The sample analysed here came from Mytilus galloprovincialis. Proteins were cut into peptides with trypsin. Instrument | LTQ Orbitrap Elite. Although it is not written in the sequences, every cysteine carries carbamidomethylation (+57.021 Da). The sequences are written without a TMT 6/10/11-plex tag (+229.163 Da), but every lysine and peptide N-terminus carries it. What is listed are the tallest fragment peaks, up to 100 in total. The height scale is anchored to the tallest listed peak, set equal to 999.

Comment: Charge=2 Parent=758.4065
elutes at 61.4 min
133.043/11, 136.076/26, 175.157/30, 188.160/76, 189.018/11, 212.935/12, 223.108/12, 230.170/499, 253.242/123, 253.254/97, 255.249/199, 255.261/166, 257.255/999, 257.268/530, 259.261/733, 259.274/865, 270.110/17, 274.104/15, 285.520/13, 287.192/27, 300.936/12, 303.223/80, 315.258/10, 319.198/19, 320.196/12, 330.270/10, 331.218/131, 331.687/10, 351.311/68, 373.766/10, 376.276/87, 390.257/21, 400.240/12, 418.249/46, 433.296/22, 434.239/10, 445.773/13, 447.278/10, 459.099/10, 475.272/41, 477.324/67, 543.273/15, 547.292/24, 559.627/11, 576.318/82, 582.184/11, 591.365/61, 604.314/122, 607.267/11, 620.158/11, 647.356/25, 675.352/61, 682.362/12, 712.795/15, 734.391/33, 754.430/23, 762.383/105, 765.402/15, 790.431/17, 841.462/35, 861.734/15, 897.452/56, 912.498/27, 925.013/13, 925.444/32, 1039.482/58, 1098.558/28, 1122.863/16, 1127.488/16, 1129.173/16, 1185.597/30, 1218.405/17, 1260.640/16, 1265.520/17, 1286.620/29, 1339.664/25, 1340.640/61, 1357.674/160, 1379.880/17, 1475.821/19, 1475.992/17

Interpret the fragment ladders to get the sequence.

Since the precursor at m/z 758.4065 has charge 2+, its neutral mass is 1514.798 Da.

y ions, from the C-terminus, starting at water plus a proton (19.018):
y1 376.276: +357.258 = K(+229.16)
y2 477.324: +101.048 = T
y3 591.365: +114.041 = N
y4 754.430: +163.065 = Y
y5 841.462: +87.032 = S
y6 912.498: +71.036 = A
y? 1098.558: +186.060 = a gap (could be W, or A + D, or E + G, in either order)
y? 1185.597: +87.039 = S
Final y -> MH+: 330.21 = T with the terminal +229.16

We read the b series from the N-terminus, starting from a proton (1.007):
b1 331.218: +330.211 = T with the terminal +229.16
b2 418.249: +87.031 = S
b3 475.272: +57.023 = G
b4 604.314: +129.042 = E
b5 675.352: +71.038 = A
b6 762.383: +87.031 = S
b7 925.444: +163.061 = Y
b8 1039.482: +114.038 = N
From the last b ion to the whole peptide (MH+ - H2O): 458.31 = a gap (could be K(+229.16) + T, in either order)

We match the spectrum to TSGEASYNTK, calculated mass 1514.798 Da.

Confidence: 99%
Explained peaks:
- Imm-Y, 136.076
- whole tag, 230.170
- a_1, 303.223
- b_1, 331.218
- y_1, 376.276
- a_2, 390.257
- b_2-H2O, 400.240
- b_2, 418.249
- a_3, 447.278
- b_3, 475.272
- y_2, 477.324
- a_4, 576.318
- y_3, 591.365
- b_4, 604.314
- a_5, 647.356
- b_5, 675.352
- a_6, 734.391
- y_4, 754.430
- b_6, 762.383
- y_5, 841.462
- a_7, 897.452
- y_6, 912.498
- b_7, 925.444
- b_8, 1039.482
- y_8, 1098.558
- y_9, 1185.597